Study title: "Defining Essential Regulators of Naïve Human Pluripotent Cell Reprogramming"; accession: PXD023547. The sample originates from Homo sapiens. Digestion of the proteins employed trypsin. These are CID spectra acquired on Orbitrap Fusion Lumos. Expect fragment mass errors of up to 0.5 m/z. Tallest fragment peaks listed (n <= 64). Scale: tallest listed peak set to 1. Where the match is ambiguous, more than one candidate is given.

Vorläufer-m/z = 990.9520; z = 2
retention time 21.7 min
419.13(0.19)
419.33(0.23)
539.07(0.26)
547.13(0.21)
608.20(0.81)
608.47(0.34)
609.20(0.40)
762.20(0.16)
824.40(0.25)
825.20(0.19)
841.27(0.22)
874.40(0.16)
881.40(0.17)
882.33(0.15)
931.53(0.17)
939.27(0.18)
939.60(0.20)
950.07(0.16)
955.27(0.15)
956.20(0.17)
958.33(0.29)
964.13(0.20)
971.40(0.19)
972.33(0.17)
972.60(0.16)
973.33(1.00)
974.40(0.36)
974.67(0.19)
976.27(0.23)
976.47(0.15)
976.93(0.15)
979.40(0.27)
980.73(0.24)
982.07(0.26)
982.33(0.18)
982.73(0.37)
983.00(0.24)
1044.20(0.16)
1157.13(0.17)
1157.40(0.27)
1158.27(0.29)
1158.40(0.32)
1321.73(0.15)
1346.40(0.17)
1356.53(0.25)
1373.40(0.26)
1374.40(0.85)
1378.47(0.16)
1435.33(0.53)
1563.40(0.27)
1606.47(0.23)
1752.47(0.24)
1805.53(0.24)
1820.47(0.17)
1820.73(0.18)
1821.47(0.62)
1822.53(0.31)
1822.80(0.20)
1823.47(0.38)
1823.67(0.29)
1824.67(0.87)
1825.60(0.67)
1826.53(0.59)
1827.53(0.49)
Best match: [TMTpro]-NQGGYGGSSSSSS[Dehydrated]YGSGR [doubtful]; or [TMTpro]-NQGGYGGSSSSSSYGS[Dehydrated]GR [doubtful]
Precursor neutral mass: 1979.889 Da
What each peak is for the leading candidate:
419.13(0.19) (unknown)
419.33(0.23) (b1)
539.07(0.26) (y5)
547.13(0.21) (b2)
608.20(0.81) (y6)
608.47(0.34) (unknown)
609.20(0.40) (unknown)
762.20(0.16) (unknown)
824.40(0.25) (b5)
825.20(0.19) (unknown)
841.27(0.22) (unknown)
874.40(0.16) (unknown)
881.40(0.17) (b6)
882.33(0.15) (unknown)
931.53(0.17) (unknown)
939.27(0.18) (y10-NH3)
939.60(0.20) (unknown)
950.07(0.16) (unknown)
955.27(0.15) (unknown)
956.20(0.17) (y10)
958.33(0.29) (unknown)
964.13(0.20) (unknown)
971.40(0.19) (unknown)
972.33(0.17) (unknown)
972.60(0.16) (unknown)
973.33(1.00) (unknown)
974.40(0.36) (unknown)
974.67(0.19) (unknown)
976.27(0.23) (unknown)
976.47(0.15) (unknown)
976.93(0.15) (unknown)
979.40(0.27) (unknown)
980.73(0.24) (unknown)
982.07(0.26) (prec-H2O 2+)
982.33(0.18) (unknown)
982.73(0.37) (prec-NH3 2+)
983.00(0.24) (unknown)
1044.20(0.16) (unknown)
1157.13(0.17) (unknown)
1157.40(0.27) (y13)
1158.27(0.29) (unknown)
1158.40(0.32) (unknown)
1321.73(0.15) (unknown)
1346.40(0.17) (unknown)
1356.53(0.25) (b12-NH3)
1373.40(0.26) (b12)
1374.40(0.85) (unknown)
1378.47(0.16) (unknown)
1435.33(0.53) (unknown)
1563.40(0.27) (unknown)
1606.47(0.23) (unknown)
1752.47(0.24) (unknown)
1805.53(0.24) (unknown)
1820.47(0.17) (unknown)
1820.73(0.18) (unknown)
1821.47(0.62) (unknown)
1822.53(0.31) (unknown)
1822.80(0.20) (unknown)
1823.47(0.38) (unknown)
1823.67(0.29) (unknown)
1824.67(0.87) (unknown)
1825.60(0.67) (unknown)
1826.53(0.59) (unknown)
1827.53(0.49) (unknown)